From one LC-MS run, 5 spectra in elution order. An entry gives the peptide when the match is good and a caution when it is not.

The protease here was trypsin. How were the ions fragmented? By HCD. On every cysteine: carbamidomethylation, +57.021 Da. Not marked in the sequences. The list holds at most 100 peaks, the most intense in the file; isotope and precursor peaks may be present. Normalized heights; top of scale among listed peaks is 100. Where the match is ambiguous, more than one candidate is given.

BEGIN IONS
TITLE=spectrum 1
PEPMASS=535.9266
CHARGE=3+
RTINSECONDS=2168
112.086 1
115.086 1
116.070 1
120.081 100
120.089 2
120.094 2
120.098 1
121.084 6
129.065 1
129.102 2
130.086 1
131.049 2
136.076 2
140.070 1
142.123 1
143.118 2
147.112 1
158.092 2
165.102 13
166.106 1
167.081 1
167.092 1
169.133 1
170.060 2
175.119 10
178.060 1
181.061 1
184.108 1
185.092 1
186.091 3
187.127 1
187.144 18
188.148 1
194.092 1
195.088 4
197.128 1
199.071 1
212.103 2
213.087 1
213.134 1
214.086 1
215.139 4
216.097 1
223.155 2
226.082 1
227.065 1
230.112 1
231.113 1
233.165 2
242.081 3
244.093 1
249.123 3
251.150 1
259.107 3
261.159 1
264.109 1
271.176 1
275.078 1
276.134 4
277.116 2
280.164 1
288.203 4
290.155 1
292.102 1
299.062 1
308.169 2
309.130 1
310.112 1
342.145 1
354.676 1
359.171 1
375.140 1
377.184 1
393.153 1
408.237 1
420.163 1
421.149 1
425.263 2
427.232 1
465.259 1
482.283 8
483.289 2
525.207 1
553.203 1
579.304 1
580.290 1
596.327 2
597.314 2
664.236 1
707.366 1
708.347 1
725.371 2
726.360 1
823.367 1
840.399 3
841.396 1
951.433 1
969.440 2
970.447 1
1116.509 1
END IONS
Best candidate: FQTLFENEN(+0.98)GHIR, 80% or FQTLFEN(+0.98)ENGHIR, 15%
Assigned peaks (top candidate):
y1: 175.119
y2: 288.203
y3: 425.263
y3²⁺: 213.134
y4: 482.283
y5: 597.314
y6: 726.360
y7: 840.399
y8: 969.440
y9: 1116.509
b2: 276.134
b3: 377.184
y1-NH3: 158.092
y2-NH3: 271.176
y3-NH3: 408.237
y4-NH3: 465.259
y5-NH3: 580.290
y6-H2O: 708.347
y6-H2O²⁺: 354.676
y7-NH3: 823.367
y8-H2O: 951.433
b2-NH3: 259.107
b3-H2O: 359.171
int(GH-CO): 167.092
int(TL-CO): 187.144
int(GH): 195.088
int(TL-H2O): 197.128
int(QT-H2O): 212.103
int(TL): 215.139
int(EN-CO): 216.097
int(HI-CO): 223.155
int(EN-H2O): 226.082
int(QT): 230.112
int(LF-CO): 233.165
int(EN): 244.093
int(FE-CO): 249.123
int(HI): 251.150
int(LF): 261.159
int(FE): 277.116
int(GHI): 308.169
int(N(+0.98)GH): 310.112
R-NH3 immonium: 112.086
F immonium: 120.081
int(TL-CO) M+1: 188.148
y4 M+1: 483.289
y7 M+1: 841.396
y8 M+1: 970.447

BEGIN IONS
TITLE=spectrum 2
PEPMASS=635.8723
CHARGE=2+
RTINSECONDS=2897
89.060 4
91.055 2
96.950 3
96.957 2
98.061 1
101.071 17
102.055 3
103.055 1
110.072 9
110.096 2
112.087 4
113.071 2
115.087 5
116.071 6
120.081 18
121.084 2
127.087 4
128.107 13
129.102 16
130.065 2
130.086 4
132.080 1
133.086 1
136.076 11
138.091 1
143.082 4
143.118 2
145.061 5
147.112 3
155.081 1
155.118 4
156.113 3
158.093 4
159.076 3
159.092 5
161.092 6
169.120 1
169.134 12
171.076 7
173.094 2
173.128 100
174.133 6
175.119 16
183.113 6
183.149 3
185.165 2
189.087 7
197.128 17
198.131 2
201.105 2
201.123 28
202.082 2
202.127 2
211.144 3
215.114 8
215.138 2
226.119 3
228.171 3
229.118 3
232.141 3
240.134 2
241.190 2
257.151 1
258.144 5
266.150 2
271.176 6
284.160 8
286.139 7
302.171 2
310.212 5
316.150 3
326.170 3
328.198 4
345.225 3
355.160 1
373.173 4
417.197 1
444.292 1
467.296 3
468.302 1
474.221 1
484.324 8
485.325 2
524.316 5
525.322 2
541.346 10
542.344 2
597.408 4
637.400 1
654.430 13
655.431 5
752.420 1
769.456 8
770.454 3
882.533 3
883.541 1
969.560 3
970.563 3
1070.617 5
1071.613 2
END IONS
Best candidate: no reliable match

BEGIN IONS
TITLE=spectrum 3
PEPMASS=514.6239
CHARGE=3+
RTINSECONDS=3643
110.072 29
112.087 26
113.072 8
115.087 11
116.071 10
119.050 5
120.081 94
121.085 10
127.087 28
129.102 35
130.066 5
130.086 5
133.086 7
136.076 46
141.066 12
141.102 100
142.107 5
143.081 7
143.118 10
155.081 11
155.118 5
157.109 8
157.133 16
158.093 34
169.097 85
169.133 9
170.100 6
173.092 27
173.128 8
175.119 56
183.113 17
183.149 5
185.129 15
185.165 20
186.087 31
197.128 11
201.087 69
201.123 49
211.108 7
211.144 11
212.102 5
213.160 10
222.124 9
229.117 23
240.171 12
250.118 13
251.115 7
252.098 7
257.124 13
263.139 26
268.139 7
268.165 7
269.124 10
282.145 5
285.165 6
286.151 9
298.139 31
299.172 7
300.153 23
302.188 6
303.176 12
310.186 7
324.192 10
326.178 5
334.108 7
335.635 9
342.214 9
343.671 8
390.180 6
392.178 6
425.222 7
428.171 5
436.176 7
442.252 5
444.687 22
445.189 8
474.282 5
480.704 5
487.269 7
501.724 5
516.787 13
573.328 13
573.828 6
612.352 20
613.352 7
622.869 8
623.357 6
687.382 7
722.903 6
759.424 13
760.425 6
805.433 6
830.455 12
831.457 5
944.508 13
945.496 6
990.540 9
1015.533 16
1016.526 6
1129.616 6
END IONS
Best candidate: PAEVLANAFGLRQR, 99%
Precursor mass error: +1.6 ppm | Cleavage: one end was not made by the enzyme | Residues whose order the peaks leave open: A6-R12
Assigned peaks:
y1: 175.119
y2: 303.176
y9²⁺: 516.787
y10²⁺: 573.328
y11²⁺: 622.869
y12²⁺: 687.382
y13²⁺: 722.903
b2: 169.097
b3: 298.139
y1-H2O: 157.109
y1-NH3: 158.093
y2-H2O: 285.165
y2-NH3: 286.151
y3-NH3: 442.252
y5-NH3: 612.352
y6-NH3: 759.424
y7-NH3: 830.455
y8-NH3: 944.508
y9-NH3: 1015.533
a2: 141.102
int(ANA): 257.124
int(AEV-H2O): 282.145
int(LAN): 299.172
int(AEV): 300.153
int(FGLR): 474.282
R-NH3 immonium: 112.087
F immonium: 120.081
F immonium M+1: 121.085
a2 M+1: 142.107
b2 M+1: 170.100
y10²⁺ M+1: 573.828
y5-NH3 M+1: 613.352
y6-NH3 M+1: 760.425
y7-NH3 M+1: 831.457

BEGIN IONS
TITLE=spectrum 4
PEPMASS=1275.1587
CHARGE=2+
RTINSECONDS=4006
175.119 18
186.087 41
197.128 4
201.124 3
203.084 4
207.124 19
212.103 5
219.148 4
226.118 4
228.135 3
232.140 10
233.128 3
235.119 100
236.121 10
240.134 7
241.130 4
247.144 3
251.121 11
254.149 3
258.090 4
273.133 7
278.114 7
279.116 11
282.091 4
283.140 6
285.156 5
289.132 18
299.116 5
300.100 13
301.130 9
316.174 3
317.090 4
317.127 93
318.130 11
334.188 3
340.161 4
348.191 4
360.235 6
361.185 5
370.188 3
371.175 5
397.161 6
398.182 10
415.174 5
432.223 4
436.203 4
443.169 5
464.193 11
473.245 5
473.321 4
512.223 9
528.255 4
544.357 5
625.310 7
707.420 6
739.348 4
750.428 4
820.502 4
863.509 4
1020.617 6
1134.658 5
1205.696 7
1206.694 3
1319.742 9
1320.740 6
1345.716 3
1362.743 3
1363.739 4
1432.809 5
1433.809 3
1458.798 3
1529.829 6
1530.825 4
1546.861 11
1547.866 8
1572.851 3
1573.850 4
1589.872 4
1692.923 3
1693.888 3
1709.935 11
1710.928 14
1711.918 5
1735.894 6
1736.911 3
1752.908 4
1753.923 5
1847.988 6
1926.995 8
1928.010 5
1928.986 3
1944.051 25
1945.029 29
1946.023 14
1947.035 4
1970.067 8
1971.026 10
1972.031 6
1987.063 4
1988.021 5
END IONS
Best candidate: no peptide assigned

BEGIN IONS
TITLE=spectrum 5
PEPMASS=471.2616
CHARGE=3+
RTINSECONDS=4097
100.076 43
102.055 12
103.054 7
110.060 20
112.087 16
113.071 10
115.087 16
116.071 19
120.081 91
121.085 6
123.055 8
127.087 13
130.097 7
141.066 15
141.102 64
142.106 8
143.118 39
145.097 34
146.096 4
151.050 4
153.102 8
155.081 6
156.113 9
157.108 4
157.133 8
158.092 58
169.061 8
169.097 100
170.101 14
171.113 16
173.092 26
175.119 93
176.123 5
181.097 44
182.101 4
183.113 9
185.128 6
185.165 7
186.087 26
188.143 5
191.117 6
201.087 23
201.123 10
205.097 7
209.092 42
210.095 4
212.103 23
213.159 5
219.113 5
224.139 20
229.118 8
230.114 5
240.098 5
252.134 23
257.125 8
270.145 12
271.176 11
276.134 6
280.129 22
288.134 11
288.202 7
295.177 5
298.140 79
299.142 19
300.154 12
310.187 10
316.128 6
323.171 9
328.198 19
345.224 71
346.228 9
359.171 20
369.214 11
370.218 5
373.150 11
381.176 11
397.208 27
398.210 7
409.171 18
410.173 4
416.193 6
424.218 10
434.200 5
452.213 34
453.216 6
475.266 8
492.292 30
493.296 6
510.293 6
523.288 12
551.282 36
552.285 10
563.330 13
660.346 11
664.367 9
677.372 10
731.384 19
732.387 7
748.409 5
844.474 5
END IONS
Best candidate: ATPAE(-18.01)VLANAFGLR, 80% or none of these, 20%
Assigned peaks:
y1: 175.119
y2: 288.202
y3: 345.224
y4: 492.292
y5: 563.330
y6: 677.372
y7: 748.409
b2: 173.092
b3: 270.145
b5: 452.213
b6: 551.282
b7: 664.367
y1-H2O: 157.108
y1-NH3: 158.092
y2-NH3: 271.176
y3-NH3: 328.198
y4-NH3: 475.266
y6-NH3: 660.346
y7-NH3: 731.384
y8-NH3: 844.474
b2-H2O: 155.081
b3-H2O: 252.134
b4-H2O: 323.171
b5-H2O: 434.200
a2: 145.097
a5: 424.218
a6: 523.288
int(ANA): 257.125
int(AFG): 276.134
int(PAE(-18.01)): 280.129
int(TPAE(-18.01)): 381.176
R-NH3 immonium: 112.087
F immonium: 120.081
F immonium M+1: 121.085
y1 M+1: 176.123
y3 M+1: 346.228
b5 M+1: 453.216
y4 M+1: 493.296
b6 M+1: 552.285
y7-NH3 M+1: 732.387